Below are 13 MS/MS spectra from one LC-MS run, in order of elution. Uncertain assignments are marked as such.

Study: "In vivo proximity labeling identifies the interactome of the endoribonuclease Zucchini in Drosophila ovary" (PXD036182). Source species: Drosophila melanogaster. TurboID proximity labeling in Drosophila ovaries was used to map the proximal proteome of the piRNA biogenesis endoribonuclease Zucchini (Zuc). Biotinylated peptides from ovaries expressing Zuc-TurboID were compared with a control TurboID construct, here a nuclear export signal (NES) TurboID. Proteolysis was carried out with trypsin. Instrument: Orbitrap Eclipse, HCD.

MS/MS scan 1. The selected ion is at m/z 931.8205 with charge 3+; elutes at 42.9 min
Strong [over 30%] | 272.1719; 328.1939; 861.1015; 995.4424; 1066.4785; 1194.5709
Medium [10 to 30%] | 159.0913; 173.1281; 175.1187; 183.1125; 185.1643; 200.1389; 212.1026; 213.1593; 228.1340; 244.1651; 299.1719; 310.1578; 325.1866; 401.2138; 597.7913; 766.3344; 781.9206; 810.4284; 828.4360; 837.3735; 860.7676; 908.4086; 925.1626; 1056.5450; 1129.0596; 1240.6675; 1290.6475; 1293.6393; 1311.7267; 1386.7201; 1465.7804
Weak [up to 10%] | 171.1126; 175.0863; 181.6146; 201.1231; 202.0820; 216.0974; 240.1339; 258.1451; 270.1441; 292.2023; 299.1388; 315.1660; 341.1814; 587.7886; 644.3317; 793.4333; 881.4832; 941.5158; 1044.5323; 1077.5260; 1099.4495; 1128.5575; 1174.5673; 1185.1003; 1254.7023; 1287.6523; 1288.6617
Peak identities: y1 +R (175.1187), y2 +P (272.1719), y3 +E (401.2138), y6 +YSD (766.3344), y7 +A (837.3735), y8 +A (908.4086), y9 +S (995.4424), y10 +A (1066.4785), y11 +K (1194.5709), y11(2+) (597.7913), y12 +V (1293.6393), y20(2+) (1128.5575), y21(2+) +L (1185.1003), y23(2+) +PN (1290.6475), y23(3+) (860.7676), b2 +IV (213.1593), b12 (1386.7201), b3-18 (292.2023), a2 (185.1643), NLS internal (315.1660), PNL internal (325.1866), y23(3+)+i (861.1015), y20(2+)+i (1129.0596)
ID: IVPNLSEKQFETIVKASAAYSDEPR at M+1
Match confidence: almost certain, 99%

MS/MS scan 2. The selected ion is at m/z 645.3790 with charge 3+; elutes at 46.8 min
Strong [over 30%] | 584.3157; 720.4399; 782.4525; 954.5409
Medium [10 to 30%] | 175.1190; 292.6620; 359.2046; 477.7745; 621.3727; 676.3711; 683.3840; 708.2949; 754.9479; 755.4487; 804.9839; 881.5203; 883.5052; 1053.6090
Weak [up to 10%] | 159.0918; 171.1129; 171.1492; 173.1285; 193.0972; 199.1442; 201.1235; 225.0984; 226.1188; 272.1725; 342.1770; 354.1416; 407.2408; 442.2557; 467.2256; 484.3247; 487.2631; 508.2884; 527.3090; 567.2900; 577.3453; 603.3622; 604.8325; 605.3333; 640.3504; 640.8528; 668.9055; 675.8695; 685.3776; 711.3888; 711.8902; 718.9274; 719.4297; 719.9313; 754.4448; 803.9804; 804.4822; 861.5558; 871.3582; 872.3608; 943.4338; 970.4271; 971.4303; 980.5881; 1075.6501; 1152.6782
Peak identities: y1 +R (175.1190), y3 +PS (359.2046), y4 +Q (487.2631), y5 +P (584.3157), y5(2+) (292.6620), y6 +V (683.3840), y7 +V (782.4525), y8 +V (881.5203), y9 +V (980.5881), b1 +(+57.02)-I (171.1129), b3 +VH (407.2408), b4 +T (508.2884), b5 +L (621.3727), b6 +V (720.4399), b7 +Y (883.5052), b7(2+) (442.2557), b8 +A (954.5409), b8(2+) (477.7745), b9 +V (1053.6090), b9(2+) (527.3090), b10 +V (1152.6782), y3-17 (342.1770), y5-17 (567.2900), y14-18(2+) (755.4487), b5-18 (603.3622), VV-28 internal (171.1492), VV internal (199.1442), PQ internal (226.1188)
ID: (+57.02)-IVHTLVYAVVVVPQPSR
Match confidence: about even, 55%
Also possible: IVH(+57.02)TLVYAVVVVPQPSR [less likely, 25%]; something unlisted [less likely, 20%]
The site of the modification is ambiguous.

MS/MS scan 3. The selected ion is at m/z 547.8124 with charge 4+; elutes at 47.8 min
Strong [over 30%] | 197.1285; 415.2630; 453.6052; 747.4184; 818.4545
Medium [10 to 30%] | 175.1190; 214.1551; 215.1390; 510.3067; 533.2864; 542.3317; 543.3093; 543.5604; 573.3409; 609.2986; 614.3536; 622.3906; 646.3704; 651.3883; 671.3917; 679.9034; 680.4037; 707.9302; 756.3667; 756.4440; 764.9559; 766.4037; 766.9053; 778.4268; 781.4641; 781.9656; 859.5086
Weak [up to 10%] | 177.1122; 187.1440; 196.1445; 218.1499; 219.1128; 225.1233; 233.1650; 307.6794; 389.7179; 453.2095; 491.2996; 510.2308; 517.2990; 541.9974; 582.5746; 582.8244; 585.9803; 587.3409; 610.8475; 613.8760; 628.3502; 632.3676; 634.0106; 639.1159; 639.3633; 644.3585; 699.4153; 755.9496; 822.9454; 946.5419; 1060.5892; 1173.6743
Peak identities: y1 +R (175.1190), y4 +NML (533.2864), y5 +I (646.3704), y6 +T (747.4184), y7 +A (818.4545), y8 +K (946.5419), y9 +N (1060.5892), y10 +L (1173.6743), y10(2+) (587.3409), y11(2+) +K (651.3883), y12(2+) +I (707.9302), y13(2+) +F (781.4641), y15(2+) +GV (859.5086), y15(3+) (573.3409), y12-17(2+) (699.4153), b2-17 (225.1233), b4-18 (453.2095), b5-18 (510.2308), b6-18 (609.2986), b7-18 (756.3667), a2 (214.1551), parent-18(4+) (543.3093), parent-18(4+)+i (543.5604), y13(2+)+i (781.9656)
ID: QINN(+0.98)GVFIKLNKATINMLR
Match confidence: more likely than not, 65%
Also possible: QIN(+0.98)NGVFIKLNKATINMLR [less likely, 10%]; Q(+0.98)INNGVFIKLNKATINMLR [less likely, 10%]

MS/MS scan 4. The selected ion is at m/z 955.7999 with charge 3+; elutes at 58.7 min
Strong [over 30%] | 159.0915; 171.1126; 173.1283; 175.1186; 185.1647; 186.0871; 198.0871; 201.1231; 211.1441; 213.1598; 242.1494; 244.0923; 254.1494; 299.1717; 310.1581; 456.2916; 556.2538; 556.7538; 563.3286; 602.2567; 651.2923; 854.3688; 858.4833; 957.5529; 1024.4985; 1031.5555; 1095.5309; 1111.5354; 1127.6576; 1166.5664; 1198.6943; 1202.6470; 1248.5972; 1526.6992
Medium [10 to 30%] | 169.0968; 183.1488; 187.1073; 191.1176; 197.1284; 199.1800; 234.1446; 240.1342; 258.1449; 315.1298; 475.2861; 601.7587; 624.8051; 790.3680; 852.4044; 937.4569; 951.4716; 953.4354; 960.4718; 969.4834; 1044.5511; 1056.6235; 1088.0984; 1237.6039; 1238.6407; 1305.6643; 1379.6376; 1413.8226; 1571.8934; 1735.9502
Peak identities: y1 +R (175.1186), y4 +QFL (563.3286), y9 (1024.4985), y10 +S (1111.5354), y11 +H (1248.5972), y11(2+) (624.8051), y12 +M (1379.6376), y13 +F (1526.6992), b2 +VS (187.1073), b9 (969.4834), y14-18(2+) (790.3680), b2-18 (169.0968), b8-18 (852.4044), b9-18 (951.4716), IAN internal (299.1717)
ID: VSIC(+57.02)HTATVIANAFMHSGTTSDQFLR at M+1
Match confidence: highly likely, 90%

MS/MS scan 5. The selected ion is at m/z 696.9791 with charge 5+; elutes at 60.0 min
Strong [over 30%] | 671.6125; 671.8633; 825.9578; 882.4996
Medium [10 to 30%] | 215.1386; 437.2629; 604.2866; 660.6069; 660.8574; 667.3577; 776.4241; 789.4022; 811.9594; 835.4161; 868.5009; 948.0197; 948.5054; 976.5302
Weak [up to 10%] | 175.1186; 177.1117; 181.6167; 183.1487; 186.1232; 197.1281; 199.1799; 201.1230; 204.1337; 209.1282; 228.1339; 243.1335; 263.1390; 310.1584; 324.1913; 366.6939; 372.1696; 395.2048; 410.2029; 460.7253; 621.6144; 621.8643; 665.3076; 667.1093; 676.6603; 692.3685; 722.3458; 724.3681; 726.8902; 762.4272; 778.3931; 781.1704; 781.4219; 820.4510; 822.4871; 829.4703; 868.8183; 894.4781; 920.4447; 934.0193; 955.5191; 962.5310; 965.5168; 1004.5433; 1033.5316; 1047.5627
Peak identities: y2 +GK (204.1337), y7 (665.3076), y8 +L (778.3931), y9 +G (835.4161), y10 +L (948.5054), y11 +V (1047.5627), y17(2+) (820.4510), y25(3+) (868.8183), b2 +EL (243.1335), b23(3+) (882.4996), y2-18 (186.1232), y15-17(2+) (726.8902), y16-17(2+) (776.4241), b3-18 (324.1913), a2 (215.1386), PNQRLD internal (724.3681)
ID: ELVQFMQPNQRLDLKAVALTHVLGLTGSSEGK at M+1
Match confidence: highly likely, 85%
Also possible: something unlisted [less likely, 15%]

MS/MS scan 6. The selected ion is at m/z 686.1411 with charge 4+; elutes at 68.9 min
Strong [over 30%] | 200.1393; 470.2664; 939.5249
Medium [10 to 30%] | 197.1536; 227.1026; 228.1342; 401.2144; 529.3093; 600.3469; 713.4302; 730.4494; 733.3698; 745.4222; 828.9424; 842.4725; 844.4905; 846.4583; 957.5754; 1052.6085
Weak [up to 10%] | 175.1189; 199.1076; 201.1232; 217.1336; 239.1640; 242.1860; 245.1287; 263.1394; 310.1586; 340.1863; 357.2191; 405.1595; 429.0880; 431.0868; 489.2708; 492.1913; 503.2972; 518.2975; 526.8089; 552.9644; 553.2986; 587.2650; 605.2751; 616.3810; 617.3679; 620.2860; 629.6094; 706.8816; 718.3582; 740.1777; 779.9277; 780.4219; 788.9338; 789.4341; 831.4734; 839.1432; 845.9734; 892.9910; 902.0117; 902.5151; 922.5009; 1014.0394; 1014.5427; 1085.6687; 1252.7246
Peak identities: y1 +R (175.1189), y3 +PE (401.2144), y4 +K (529.3093), y5 +A (600.3469), y6 +I (713.4302), y6(2+) (357.2191), y7 +E (842.4725), y8 +P (939.5249), y8(2+) (470.2664), y9 +L (1052.6085), y9(2+) (526.8089), y11 +SI (1252.7246), y12(2+) +C(+57.02) (706.8816), y13(2+) +F (780.4219), y14(2+) +P (828.9424), y14(3+) (552.9644), y15(2+) +K (892.9910), b2 +(+57.02)-GI (228.1342), b4 +KF (503.2972), b5 +L (616.3810), b6 +E (745.4222), b7 +V (844.4905), b8 +I (957.5754), b9 +K (1085.6687), b13(2+) (788.9338), b15(2+) +IL (902.0117), y8-17 (922.5009), y9-17(2+) (518.2975), b13-18(2+) (779.9277), a2 (200.1393), PE-28 internal (199.1076), SI internal (201.1232), PF-28 internal (217.1336), PE internal (227.1026), IK internal (242.1860), PF internal (245.1287), LPE internal (340.1863), PFC(+57.02) internal (405.1595), FLEV internal (489.2708), PFC(+57.02)S internal (492.1913), PFC(+57.02)SI internal (605.2751), PFC(+57.02)SIL internal (718.3582), y14(3+)+i (553.2986), b13(2+)+i (789.4341), b15(2+)+i (902.5151)
ID: (+57.02)-GIKFLEVIKPFC(+57.02)SILPEIAKPER
Match confidence: more likely than not, 70%
Also possible: something unlisted [less likely, 30%]

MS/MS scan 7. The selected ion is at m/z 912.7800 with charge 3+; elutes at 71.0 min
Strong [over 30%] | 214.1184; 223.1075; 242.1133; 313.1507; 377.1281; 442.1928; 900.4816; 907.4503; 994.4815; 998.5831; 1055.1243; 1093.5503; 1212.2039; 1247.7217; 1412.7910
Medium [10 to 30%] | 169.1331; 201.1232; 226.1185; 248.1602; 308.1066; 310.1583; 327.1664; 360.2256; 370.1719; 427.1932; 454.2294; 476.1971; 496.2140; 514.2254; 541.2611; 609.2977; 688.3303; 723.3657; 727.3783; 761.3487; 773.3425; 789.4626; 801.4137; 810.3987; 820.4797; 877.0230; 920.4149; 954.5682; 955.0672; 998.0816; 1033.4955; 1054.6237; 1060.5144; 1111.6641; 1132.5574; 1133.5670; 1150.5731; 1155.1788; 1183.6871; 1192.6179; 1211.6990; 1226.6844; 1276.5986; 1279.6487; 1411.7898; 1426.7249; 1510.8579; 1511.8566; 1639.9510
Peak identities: y3 +NVK (360.2256), y6 +SFE (723.3657), y7 +S (810.3987), y8 +P (907.4503), y8(2+) (454.2294), y9 +S (994.4815), y10 +V (1093.5503), y11 +V (1192.6179), y12 +S (1279.6487), y13 +F (1426.7249), b10 (1150.5731), y5-17(2+) (310.1583), b7-18 (773.3425), b8-18 (920.4149), b9-18 (1033.4955), b10-18 (1132.5574), a2 (223.1075), PQT internal (327.1664), PQTD internal (442.1928), PQTDV internal (541.2611), PQTDVF internal (688.3303), b10-18+i (1133.5670)
ID: SYPQTDVFLVC(+57.02)FSVVSPSSFENVK
Match confidence: highly likely, 90%

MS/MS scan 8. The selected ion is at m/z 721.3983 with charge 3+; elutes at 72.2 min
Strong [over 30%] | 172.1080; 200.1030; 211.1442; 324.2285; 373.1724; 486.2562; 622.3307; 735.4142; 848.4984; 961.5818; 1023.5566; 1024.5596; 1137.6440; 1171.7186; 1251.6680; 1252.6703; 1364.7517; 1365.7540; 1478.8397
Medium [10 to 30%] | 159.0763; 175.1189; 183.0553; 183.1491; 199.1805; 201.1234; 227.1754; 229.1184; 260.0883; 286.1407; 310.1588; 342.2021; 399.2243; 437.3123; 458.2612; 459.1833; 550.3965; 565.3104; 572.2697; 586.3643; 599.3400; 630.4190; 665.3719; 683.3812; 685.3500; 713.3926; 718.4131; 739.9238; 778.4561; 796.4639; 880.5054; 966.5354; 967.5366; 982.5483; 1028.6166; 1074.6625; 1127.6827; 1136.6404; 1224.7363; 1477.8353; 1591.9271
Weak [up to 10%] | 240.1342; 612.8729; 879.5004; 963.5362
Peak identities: y1 +R (175.1189), y5 (665.3719), y6 +L (778.4561), y7 +T (879.5004), y8 +S (966.5354), y9 +G (1023.5566), y10 +L (1136.6404), y11 +D (1251.6680), y12 +I (1364.7517), y13 +I (1477.8353), b2 +(+57.02)-AA (200.1030), b5 +SGD (459.1833), b6 +L (572.2697), b7 +I (685.3500), a2 (172.1080), SGD internal (260.0883), GDL internal (286.1407), DLI internal (342.2021), SGDL internal (373.1724), GDLI internal (399.2243), y8+i (967.5366), y9+i (1024.5596)
ID: (+57.02)-AASGDLIIIDLGSTLTNFKR
Match confidence: more likely than not, 70%
Also possible: something unlisted [less likely, 30%]

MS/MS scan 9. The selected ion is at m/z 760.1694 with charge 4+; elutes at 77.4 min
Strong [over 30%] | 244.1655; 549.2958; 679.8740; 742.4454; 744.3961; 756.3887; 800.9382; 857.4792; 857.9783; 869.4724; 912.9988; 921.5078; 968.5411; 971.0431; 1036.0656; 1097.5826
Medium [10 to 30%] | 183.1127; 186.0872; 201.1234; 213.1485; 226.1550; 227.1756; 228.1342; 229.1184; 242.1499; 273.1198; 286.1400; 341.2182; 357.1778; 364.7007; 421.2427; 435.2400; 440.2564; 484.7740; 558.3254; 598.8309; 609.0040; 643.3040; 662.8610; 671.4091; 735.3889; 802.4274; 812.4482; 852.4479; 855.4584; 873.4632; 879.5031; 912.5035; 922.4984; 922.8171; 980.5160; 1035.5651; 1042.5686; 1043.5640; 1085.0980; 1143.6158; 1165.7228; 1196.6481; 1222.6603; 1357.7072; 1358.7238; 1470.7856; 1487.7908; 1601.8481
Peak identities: y2 +PK (244.1655), y5 +SNL (558.3254), y6 +L (671.4091), y7 +A (742.4454), y8 +H (879.5031), y8(2+) (440.2564), y9 +Y (1042.5686), y10 +T (1143.6158), y12(2+) +SK (679.8740), y13 +E (1487.7908), y13(2+) (744.3961), y14(2+) +L (800.9382), y15(2+) +L (857.4792), y16(2+) +Q (921.5078), y17(2+) +V (971.0431), y18(2+) +E (1035.5651), y19(2+) +V (1085.0980), b2 +LD (229.1184), b5 +DK(+57.02)N (643.3040), b6 +L (756.3887), b7 +L (869.4724), b7(2+) (435.2400), b8 +V (968.5411), b8(2+) (484.7740), b9 +E (1097.5826), b9(2+) (549.2958), b10 +V (1196.6481), b10(2+) (598.8309), b11(2+) +Q (662.8610), y2-18 (226.1550), y13-18(2+) (735.3889), y16-18(2+) (912.5035), y16-17(2+) (912.9988), b7-17 (852.4479), a2 (201.1234), LL internal (227.1756), NL internal (228.1342), QL internal (242.1499), NLL internal (341.2182), EVQ internal (357.1778), y15(2+)+i (857.9783), y18(2+)+i (1036.0656)
ID: LDDK(+57.02)NLLVEVQLLESKTYHALSNLPK
Match confidence: about even, 45%
Also possible: LD(+57.02)DKNLLVEVQLLESKTYHALSNLPK [less likely, 5%]; LDD(+57.02)KNLLVEVQLLESKTYHALSNLPK [less likely, 5%]; something unlisted [about even, 45%]
The site of the modification is ambiguous.

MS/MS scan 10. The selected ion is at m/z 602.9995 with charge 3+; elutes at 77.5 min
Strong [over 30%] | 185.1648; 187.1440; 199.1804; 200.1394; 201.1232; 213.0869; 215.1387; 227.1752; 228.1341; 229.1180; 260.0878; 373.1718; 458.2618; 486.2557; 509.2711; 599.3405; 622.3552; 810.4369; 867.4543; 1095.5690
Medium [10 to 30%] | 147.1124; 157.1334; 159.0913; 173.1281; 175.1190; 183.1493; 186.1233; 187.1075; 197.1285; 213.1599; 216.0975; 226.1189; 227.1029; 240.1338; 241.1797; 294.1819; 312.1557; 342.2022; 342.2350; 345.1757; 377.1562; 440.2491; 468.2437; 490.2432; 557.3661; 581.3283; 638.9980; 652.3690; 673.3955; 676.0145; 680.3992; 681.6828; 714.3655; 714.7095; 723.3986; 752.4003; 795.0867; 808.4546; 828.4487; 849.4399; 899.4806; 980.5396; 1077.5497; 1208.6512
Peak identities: y1 +K (147.1124), y2 +F (294.1819), y4 +TN (509.2711), y5 +L (622.3552), y6 +T (723.3986), y7 +S (810.4369), y8 +G (867.4543), y9 +L (980.5396), y10 +D (1095.5690), y11 +I (1208.6512), b3 +SGD (260.0878), b4 +L (373.1718), b5 +I (486.2557), b6 +I (599.3405), y8-18 (849.4399), y10-18 (1077.5497), y12-18(2+) (652.3690), b5-18 (468.2437), b6-18 (581.3283), a4 (345.1757), a5 (458.2618), DLI internal (342.2022)
ID: SGDLIIIDLGSTLTNFK
Match confidence: almost certain, 99%

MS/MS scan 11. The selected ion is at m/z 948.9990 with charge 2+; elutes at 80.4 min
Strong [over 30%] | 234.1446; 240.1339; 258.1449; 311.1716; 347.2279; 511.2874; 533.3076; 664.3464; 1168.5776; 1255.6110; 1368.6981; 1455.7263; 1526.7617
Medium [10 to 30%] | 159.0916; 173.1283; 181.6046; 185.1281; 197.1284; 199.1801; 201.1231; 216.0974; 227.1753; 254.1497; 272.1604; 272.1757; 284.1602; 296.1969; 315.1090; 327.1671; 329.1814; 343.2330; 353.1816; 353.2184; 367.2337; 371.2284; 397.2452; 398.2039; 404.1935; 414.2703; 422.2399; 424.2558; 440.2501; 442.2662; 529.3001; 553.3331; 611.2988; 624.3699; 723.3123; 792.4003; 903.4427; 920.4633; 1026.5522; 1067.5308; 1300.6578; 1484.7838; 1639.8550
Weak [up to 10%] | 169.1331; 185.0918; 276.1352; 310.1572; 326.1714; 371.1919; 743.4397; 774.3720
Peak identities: y2 +SK (234.1446), y3 +I (347.2279), y4 +W (533.3076), y5 +M (664.3464), y6 +Q (792.4003), y7 +Q (920.4633), y8 +F (1067.5308), y9 +T (1168.5776), y10 +S (1255.6110), y11 +L (1368.6981), y12 +S (1455.7263), y13 +A (1526.7617), y14 +L (1639.8550), b3 +GSI (258.1449), b4 +L (371.2284), b5 +A (442.2662), b6 +S (529.3001), y7-17 (903.4427), b3-18 (240.1339), b4-18 (353.2184), b5-18 (424.2558), b6-18 (511.2874), b7-18 (624.3699), a4 (343.2330), a5 (414.2703), SI-28 internal (173.1283), LA internal (185.1281), IL-28 internal (199.1801), SI internal (201.1231), IL internal (227.1753), LAS-18 internal (254.1497), LAS internal (272.1604), FQ internal (276.1352), FQQ internal (404.1935), immonium W (159.0916)
ID: GSILASLSTFQQMWISK
Match confidence: almost certain, 99%

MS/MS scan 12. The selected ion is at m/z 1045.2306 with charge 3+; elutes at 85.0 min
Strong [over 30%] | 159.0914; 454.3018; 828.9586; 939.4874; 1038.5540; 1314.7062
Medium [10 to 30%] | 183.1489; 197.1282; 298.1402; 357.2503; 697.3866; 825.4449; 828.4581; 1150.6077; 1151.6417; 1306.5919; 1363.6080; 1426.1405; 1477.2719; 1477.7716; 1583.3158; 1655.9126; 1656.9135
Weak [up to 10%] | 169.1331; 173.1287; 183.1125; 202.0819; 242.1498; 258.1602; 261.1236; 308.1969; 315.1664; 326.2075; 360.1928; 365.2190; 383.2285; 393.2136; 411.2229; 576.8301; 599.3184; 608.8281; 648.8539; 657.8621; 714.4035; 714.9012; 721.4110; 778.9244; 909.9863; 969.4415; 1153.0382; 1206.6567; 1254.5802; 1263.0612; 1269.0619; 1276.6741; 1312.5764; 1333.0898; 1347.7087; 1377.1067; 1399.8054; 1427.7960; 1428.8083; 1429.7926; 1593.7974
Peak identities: y3 +PIK (357.2503), y4 +P (454.3018), y6 +NE (697.3866), y7 +Q (825.4449), y8 +N (939.4874), y9 +V (1038.5540), y12 +YYL (1477.7716), b2 +VP (197.1282), b12 (1151.6417), b13 +Y (1314.7062), b13(2+) (657.8621), b14 +L (1427.7960), b14(2+) (714.4035), b16 +LD (1655.9126), b16(2+) (828.4581), b17(2+) +Y (909.9863), b13-18(2+) (648.8539), a2 (169.1331), a14 (1399.8054), SN internal (202.0819), PPI internal (308.1969), b14(2+)+i (714.9012), b16(2+)+i (828.9586), b14+i (1428.8083), b16+i (1656.9135)
ID: VPIASNAVRAATYLLDYYLVNQNEPPIK at M+1
Match confidence: highly likely, 90%

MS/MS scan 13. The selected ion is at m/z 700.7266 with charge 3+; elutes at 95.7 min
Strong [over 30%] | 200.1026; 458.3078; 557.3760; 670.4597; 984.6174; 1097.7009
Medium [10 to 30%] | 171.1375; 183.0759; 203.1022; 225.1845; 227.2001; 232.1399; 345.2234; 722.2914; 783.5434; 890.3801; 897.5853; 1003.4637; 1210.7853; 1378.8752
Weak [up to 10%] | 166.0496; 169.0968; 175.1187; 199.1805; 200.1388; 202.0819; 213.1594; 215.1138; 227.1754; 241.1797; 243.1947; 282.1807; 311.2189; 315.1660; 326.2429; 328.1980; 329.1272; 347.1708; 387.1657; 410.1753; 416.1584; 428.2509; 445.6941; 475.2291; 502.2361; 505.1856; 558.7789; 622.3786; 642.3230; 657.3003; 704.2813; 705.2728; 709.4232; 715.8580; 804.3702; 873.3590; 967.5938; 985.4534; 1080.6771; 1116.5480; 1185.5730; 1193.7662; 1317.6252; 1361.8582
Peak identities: y1 +R (175.1187), y2 +G (232.1399), y3 +L (345.2234), y4 +L (458.3078), y5 +V (557.3760), y6 +L (670.4597), y7 +I (783.5434), y8 +N (897.5853), y9 +S (984.6174), y10 +L (1097.7009), y11 +L (1210.7853), y13 +PA (1378.8752), b2 +AQ (200.1026), b3 +F (347.1708), b5 +GA (475.2291), b7 +SC(+57.02) (722.2914), b9 +PA (890.3801), b10 +L (1003.4637), b11 +L (1116.5480), b13 +SN (1317.6252), y2-17 (215.1138), y3-17 (328.1980), y9-17 (967.5938), y10-17 (1080.6771), y11-17 (1193.7662), y13-17 (1361.8582), b2-17 (183.0759), b4-17 (387.1657), b7-18 (704.2813), b9-17 (873.3590), b10-18 (985.4534), b12-18 (1185.5730), PA internal (169.0968), LL-28 internal (199.1805), SN internal (202.0819), LV internal (213.1594), LL internal (227.1754), PAL internal (282.1807), LSN internal (315.1660), ILV internal (326.2429), C(+57.02)PA internal (329.1272), ASC(+57.02)P internal (416.1584), LLSN internal (428.2509)
ID: AQFGASC(+57.02)PALLSNILVLLGR
Match confidence: almost certain, 99%